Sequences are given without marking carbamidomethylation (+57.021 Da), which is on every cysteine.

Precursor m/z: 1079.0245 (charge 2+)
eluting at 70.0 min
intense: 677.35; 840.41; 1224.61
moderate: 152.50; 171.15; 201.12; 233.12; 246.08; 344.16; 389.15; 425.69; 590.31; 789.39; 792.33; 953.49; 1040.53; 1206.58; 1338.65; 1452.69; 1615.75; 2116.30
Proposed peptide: VVTNQYNNPSSLYSSENIK (0.99)
Modifications: none; Chemical formula: C93H145N25O34; Calculated monoisotopic mass: 2156.0386 Da; Matched intensity: 78%; Bond coverage: 9 of 18; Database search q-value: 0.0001; From protein: PDZ and LIM domain 1 (elfin) (PDLIM1, A0A671XU00); Location: 133-151; Taxon: Sparus aurata; Precursor neutral mass: 2156.034 Da; Order not fixed by the main ion series: V1-Q5, P9-S10, S15-K19
Explained peaks: 590.31: y5, 677.35: y6, 840.41: y7, 953.49: y8, 1040.53: y9, 1224.61: y11, 1338.65: y12, 1452.69: y13, 1615.75: y14, 171.15: a2, 201.12: int VT, 344.16: int TNQ

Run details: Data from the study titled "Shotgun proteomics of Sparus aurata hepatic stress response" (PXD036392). The sample was sourced from Sparus aurata. Sample details: material: liver; trial: net handling; time: 45 days. Digestion: trypsin. Instrument = Q Exactive.